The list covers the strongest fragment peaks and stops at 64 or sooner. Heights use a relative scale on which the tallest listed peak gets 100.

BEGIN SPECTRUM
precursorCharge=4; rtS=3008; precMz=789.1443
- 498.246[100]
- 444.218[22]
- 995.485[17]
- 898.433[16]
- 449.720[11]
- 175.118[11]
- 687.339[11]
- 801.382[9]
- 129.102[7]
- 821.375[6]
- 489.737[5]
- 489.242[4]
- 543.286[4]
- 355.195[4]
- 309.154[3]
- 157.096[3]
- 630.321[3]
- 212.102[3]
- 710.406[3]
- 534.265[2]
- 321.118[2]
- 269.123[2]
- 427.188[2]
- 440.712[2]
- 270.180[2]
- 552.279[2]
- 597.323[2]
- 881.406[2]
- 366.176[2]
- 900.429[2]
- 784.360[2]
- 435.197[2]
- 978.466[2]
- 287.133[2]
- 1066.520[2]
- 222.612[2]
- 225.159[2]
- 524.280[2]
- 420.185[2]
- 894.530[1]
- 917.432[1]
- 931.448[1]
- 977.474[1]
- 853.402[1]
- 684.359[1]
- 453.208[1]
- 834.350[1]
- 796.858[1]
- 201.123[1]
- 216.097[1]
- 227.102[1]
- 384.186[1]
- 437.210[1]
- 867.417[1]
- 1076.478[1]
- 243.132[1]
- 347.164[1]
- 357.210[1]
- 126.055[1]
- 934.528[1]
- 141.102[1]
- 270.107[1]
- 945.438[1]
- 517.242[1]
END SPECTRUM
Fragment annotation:
175.118 y1 +R
347.164 y3 +GD
444.218 y4 +P
222.612 y4++
543.286 y5 +V
687.339 y7 +GS
801.382 y8 +N
898.433 y9 +P
449.720 y9++
995.485 y10 +P
498.246 y10++
1066.520 y11 +A
630.321 b6
931.448 b17++
427.188 y4-NH3
784.360 y8-NH3
881.406 y9-NH3
440.712 y9-H2O++
977.474 y10-H2O
978.466 y10-NH3
489.242 y10-H2O++
489.737 y10-NH3++
201.123 int(LS)
212.102 int(PN)
216.097 int(SQ)
227.102 int(PE)
243.132 int(IE)
269.123 int(PNG)
270.107 int(PGD)
287.133 int(SQA)
309.154 int(PPN)
355.195 int(PEK)
366.176 int(PPNG)
453.208 int(PPNGS)
597.323 int(PEKIE)
710.406 int(PEKIEI)
Assignment: VLSQAMVMC[Carbamidomethyl]ASSPEKIEILAPPNGSVPGDR
Probability correct: 90%
Modified residues: carbamidomethylation on C9; Precursor mass error: -5.9 ppm; Share of listed intensity explained: 83%; Cleavages seen: 11 of 29; Measured neutral mass: 3152.548 Da; Residues whose order the peaks leave open: V1-M6, V7-E17, G24-S25, G28-D29

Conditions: The sample was sourced from Homo sapiens. Fragmented by HCD.